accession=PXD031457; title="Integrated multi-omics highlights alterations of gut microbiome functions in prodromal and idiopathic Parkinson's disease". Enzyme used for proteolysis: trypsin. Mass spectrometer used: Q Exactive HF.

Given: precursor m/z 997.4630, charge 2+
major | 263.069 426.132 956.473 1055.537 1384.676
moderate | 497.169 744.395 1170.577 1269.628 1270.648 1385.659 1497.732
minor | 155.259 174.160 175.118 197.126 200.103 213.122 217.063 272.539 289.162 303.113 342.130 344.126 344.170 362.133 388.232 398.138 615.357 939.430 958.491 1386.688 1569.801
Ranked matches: {"M(ox)DYAIDVDVPDENIVNR": "99%"}
Modifications: oxidation on M1
Theoretical neutral mass: 1992.9099 Da
Error: +0.8 ppm
Bonds covered: 13 of 16
Measured neutral mass: 1992.911 Da
Residues the ladder does not order: M1-D2, P10-D11, N13-I14
Assignments: 956.47: y8; 426.13: b3; 263.07: b2; 1055.54: y9; 1384.68: y12; 1170.58: y10; 497.17: b4; 1385.66: y12 13C; 744.40: y6; 1497.73: y13; 1269.63: y11; 1270.65: y11 13C; 362.13: b3-CH4SO; 175.12: y1; 388.23: y3; 289.16: y2; 398.14: a3; 615.36: y5; 342.13: int PDE; 197.13: int VP; 939.43: y8-NH3